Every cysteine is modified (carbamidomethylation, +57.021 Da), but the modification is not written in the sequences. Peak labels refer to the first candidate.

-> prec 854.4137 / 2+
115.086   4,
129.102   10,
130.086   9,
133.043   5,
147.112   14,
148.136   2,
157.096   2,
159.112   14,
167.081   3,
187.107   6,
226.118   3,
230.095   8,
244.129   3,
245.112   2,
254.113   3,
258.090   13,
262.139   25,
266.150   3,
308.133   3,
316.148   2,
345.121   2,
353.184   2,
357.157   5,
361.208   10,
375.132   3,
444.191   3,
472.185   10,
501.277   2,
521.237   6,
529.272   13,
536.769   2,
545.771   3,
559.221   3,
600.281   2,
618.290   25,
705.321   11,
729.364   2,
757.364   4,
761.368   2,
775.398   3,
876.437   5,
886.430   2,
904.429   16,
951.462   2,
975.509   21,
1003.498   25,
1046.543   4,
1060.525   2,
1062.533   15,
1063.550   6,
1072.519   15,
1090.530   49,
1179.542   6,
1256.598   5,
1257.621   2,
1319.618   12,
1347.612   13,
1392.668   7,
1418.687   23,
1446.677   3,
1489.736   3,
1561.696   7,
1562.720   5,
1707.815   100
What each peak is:
- 147.11: y1 +K
- 262.14: y2 +D
- 361.21: y3 +V
- 521.24: y4 +C
- 618.29: y5 +P
- 705.32: y6 +S
- 951.46: y8 +FV
- 1179.54: y10 +PM
- 1392.67: y12 +GR
- 761.37: y13^2+ +E
- 187.11: b2 +SV
- 316.15: b3 +E
- 529.27: b5 +GR
- 757.36: b7 +PM
- 904.43: b8 +F
- 1003.50: b9 +V
- 1090.53: b10 +S
- 545.77: b10^2+
- 1347.61: b12 +PC
- 1446.68: b13 +V
- 1561.70: b14 +D
- 129.10: y1-H2O
- 130.09: y1-NH3
- 244.13: y2-H2O
- 245.11: y2-NH3
- 600.28: y5-H2O
- 886.43: b8-H2O
- 1072.52: b10-H2O
- 536.77: b10-H2O^2+
- 159.11: a2
- 501.28: a5
- 729.36: a7
- 876.44: a8
- 975.51: a9
- 1062.53: a10
- 1319.62: a12
- 1418.69: a13
- 1707.82: precursor
- 230.10: int. PC-CO
- 258.09: int. PC
- 345.12: int. SPC
- 357.16: int. PCV
- 375.13: int. CVD
- 444.19: int. VSPC
- 472.19: int. PCVD
- 133.04: imm C(cam)
Call: SVEGRPMFVSPCVDK
How sure: very high
Other candidates: nothing close
Mods: only the fixed ones | Formula: C73H118N20O23S2 | Calculated monoisotopic mass: 1706.8120 Da | Error: +0.5 ppm | Cleavages seen: 11 of 14 | Order not fixed by the main ion series: S1-V2, G4-R5, P6-M7

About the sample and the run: Protease: trypsin. The spectra were recorded on Orbitrap Fusion Lumos.